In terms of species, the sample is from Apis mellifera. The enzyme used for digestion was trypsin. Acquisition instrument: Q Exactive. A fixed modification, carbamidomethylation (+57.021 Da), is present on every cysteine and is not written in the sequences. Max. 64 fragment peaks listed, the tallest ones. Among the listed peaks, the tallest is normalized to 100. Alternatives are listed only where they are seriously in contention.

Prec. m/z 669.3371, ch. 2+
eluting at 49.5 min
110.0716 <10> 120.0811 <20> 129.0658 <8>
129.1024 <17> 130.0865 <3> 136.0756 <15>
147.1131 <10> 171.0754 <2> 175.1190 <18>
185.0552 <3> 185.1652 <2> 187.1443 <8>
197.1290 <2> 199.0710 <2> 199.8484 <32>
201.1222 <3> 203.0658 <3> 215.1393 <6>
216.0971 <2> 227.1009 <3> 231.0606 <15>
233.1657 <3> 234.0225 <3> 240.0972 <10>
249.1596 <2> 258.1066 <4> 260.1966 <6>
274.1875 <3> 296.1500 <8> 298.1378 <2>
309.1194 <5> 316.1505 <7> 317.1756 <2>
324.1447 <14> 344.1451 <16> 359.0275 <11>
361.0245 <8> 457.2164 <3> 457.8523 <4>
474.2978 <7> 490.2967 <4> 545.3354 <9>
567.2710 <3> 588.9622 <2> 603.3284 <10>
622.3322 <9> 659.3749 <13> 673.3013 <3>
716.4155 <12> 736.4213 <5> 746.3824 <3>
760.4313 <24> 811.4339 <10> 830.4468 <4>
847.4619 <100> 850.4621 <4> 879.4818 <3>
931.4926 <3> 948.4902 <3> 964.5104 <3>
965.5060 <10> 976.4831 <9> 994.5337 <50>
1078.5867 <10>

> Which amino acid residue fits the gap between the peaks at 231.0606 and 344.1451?
The gap is 113.0845, which matches leucine or isoleucine (L/I), residue mass 113.0841.

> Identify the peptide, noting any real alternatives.
DDLFSTNASIVR 99%

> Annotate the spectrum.
847.4619,y8
994.5337,y9
760.4313,y7
120.0811,immonium F
175.1190,y1
344.1451,b3
231.0606,b2
545.3354,y5
316.1505,a3
474.2978,y4
201.1222,int. SI
274.1875,y2
203.0658,a2
216.0971,int. TN